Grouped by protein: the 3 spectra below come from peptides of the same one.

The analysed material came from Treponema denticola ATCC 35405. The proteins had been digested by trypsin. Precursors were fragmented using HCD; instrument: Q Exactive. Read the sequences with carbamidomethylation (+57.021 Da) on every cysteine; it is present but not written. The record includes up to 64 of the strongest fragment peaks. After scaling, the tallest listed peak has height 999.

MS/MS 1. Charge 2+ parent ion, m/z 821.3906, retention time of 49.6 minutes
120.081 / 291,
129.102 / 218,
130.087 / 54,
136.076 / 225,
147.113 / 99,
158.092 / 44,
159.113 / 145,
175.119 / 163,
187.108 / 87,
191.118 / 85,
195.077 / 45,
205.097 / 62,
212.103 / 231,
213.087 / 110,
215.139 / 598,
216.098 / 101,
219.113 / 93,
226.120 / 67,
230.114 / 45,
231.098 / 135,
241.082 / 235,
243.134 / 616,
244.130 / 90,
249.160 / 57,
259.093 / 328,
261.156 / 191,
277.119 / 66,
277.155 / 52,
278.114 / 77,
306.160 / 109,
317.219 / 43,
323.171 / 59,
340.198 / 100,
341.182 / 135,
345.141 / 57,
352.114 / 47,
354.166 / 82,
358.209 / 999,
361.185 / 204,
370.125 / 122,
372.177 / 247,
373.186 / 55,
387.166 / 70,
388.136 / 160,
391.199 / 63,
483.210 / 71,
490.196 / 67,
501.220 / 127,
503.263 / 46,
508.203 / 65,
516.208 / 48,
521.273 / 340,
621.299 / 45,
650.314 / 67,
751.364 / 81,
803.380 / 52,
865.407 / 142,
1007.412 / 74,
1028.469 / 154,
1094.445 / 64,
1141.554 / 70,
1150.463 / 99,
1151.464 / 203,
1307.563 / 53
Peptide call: IEEELYNTEYPNK (99%)
Annotated peaks: {"y1-H2O": 129.102, "y1-NH3": 130.087, "Imm-Y": 136.076, "y1": 147.113, "int. PN": 212.103, "int. TE-H2O": 213.087, "a2": 215.139, "int. NT": 216.098, "int. TE": 231.098, "int. EE-H2O": 241.082, "b2": 243.134, "y2-NH3": 244.130, "int. LY-CO": 249.160, "int. EE": 259.093, "y2": 261.156, "int. LY": 277.155, "int. YN": 278.114, "y3-H2O": 340.198, "y3-NH3": 341.182, "int. NTE": 345.141, "b3-H2O": 354.166, "y3": 358.209, "int. EEE-H2O": 370.125, "b3": 372.177, "int. EEE": 388.136, "int. LYN": 391.199, "b4-H2O": 483.210, "b4": 501.220, "y4-H2O": 503.263, "int. YNTE": 508.203, "y4": 521.273, "y5": 650.314, "y6": 751.364, "y7": 865.407, "y8": 1028.469, "y9": 1141.554}

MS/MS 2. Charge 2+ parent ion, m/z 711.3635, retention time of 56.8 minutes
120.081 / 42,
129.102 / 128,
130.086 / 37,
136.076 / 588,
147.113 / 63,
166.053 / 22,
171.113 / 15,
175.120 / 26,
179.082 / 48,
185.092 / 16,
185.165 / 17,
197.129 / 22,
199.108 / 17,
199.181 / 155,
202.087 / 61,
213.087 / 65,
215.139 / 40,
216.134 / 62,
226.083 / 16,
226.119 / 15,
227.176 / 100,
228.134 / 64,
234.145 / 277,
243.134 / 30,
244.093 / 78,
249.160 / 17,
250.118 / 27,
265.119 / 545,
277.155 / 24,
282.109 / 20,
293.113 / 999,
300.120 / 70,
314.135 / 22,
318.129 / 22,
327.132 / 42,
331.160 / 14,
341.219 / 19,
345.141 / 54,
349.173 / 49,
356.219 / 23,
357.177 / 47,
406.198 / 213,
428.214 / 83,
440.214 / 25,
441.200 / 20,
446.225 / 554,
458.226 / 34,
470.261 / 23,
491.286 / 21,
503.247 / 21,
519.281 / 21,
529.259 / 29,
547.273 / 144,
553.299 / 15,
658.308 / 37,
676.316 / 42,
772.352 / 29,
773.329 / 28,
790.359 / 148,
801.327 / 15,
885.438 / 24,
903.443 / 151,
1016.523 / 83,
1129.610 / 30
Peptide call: YEIIINETPDSK (99%)
Annotated peaks: {"y1-H2O": 129.102, "y1-NH3": 130.086, "Imm-Y": 136.076, "y1": 147.113, "int. TP-CO": 171.113, "int. PD-CO": 185.092, "int. TP": 199.108, "int. II-CO": 199.181, "int. PD": 213.087, "int. EI-CO": 215.139, "y2-H2O": 216.134, "int. NE-H2O": 226.083, "int. II": 227.176, "int. IN": 228.134, "y2": 234.145, "int. EI": 243.134, "int. NE": 244.093, "a2": 265.119, "int. PDS-H2O": 282.109, "b2": 293.113, "int. PDS": 300.120, "int. TPD": 314.135, "int. NET-H2O": 327.132, "y3-H2O": 331.160, "int. IIN": 341.219, "int. NET": 345.141, "y3": 349.173, "int. EII": 356.219, "int. INE": 357.177, "b3": 406.198, "y4-H2O": 428.214, "y4": 446.225, "int. INET": 458.226, "int. IINE": 470.261, "a4": 491.286, "b4": 519.281, "y5-H2O": 529.259, "y5": 547.273, "y6-H2O": 658.308, "y6": 676.316, "y7-H2O": 772.352, "y7-NH3": 773.329, "y7": 790.359, "y8-H2O": 885.438, "y8": 903.443, "y9": 1016.523, "y10": 1129.610}

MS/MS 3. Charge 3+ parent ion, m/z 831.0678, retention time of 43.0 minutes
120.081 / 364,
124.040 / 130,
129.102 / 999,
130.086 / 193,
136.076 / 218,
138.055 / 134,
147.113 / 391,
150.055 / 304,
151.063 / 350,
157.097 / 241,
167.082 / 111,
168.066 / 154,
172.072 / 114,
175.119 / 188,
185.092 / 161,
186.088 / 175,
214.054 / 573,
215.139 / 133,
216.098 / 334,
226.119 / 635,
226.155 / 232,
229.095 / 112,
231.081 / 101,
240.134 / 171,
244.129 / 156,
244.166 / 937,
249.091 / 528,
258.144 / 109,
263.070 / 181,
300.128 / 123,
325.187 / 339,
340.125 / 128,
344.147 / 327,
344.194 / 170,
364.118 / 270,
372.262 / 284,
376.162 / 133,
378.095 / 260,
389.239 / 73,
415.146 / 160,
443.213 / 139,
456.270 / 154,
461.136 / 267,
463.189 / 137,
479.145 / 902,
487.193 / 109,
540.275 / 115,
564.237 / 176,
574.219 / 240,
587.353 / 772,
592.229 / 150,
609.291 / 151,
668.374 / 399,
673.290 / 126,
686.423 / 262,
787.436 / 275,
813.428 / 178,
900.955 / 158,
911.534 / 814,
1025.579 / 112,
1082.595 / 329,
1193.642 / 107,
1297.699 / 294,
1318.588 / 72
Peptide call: TM[+15.9949]DDIVFGNGQSQGNPQVSQKPK (99%)
Annotated peaks: {"Imm-F": 120.081, "y1-H2O": 129.102, "y1-NH3": 130.086, "y1": 147.113, "int. GN": 172.072, "b2-CH4SO": 185.092, "int. GQ": 186.088, "int. QS": 216.098, "int. PQ": 226.119, "y2-H2O": 226.155, "int. GNG": 229.095, "b2-H2O": 231.081, "y2": 244.166, "b2": 249.091, "int. M[+15.9949]D": 263.070, "int. PQV": 325.187, "int. DDI": 344.147, "int. SQK": 344.194, "b3": 364.118, "y3": 372.262, "int. FGNG": 376.162, "int. M[+15.9949]DD": 378.095, "b4-CH4SO": 415.146, "int. DDIV": 443.213, "y8^2+": 456.270, "b4-H2O": 461.136, "b4": 479.145, "int. PQVSQ": 540.275, "a5": 564.237, "b5-H2O": 574.219, "y5": 587.353, "b5": 592.229, "int. PQVSQK": 668.374, "b6-H2O": 673.290, "y6": 686.423, "y17^2+": 900.955, "y8": 911.534, "y9": 1025.579, "y10": 1082.595, "y12": 1297.699}

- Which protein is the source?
  Lipoprotein (TDE_0732, Q73PR4).

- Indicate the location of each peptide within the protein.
  IEEELYNTEYPNK (80-92), TMDDIVFGNGQSQGNPQVSQKPK (143-165), YEIIINETPDSK (357-368).

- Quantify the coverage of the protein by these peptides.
  The protein has 440 residues and they cover 48 of them (11%).